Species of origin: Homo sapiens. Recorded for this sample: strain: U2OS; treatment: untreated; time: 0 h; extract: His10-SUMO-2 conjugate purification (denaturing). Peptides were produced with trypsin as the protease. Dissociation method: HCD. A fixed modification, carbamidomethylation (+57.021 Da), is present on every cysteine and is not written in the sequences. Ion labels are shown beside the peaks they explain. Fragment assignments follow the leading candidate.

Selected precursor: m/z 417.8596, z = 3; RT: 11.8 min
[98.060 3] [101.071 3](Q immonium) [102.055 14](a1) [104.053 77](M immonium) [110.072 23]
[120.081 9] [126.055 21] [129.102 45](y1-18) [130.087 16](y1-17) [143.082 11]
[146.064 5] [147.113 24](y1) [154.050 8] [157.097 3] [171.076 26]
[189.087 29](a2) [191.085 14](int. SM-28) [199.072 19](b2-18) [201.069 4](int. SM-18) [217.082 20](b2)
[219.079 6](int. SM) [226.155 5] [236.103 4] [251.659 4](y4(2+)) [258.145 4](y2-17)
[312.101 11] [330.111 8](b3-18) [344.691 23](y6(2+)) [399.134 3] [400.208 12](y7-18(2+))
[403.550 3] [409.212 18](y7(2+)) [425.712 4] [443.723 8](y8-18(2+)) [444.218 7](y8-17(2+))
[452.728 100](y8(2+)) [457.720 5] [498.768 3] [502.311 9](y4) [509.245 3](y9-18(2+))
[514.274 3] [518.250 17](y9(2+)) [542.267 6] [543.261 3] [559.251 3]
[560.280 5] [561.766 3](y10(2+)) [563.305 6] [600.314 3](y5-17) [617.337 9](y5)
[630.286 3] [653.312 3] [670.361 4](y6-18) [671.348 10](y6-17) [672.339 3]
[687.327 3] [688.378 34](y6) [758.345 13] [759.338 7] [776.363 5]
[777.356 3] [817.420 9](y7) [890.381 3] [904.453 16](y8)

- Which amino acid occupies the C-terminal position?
  K = lysine.

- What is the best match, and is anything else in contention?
  ESMSEADRAQK
P(correct): 0.99

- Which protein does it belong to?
  Histone-lysine N-methyltransferase EHMT1 (EHMT1, Q9H9B1), residues 380 to 390.

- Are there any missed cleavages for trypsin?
  1 missed, following R8.

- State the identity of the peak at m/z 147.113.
  You are looking at y1 at m/z 147.113, which corresponds to the last residue (K), charge 1+.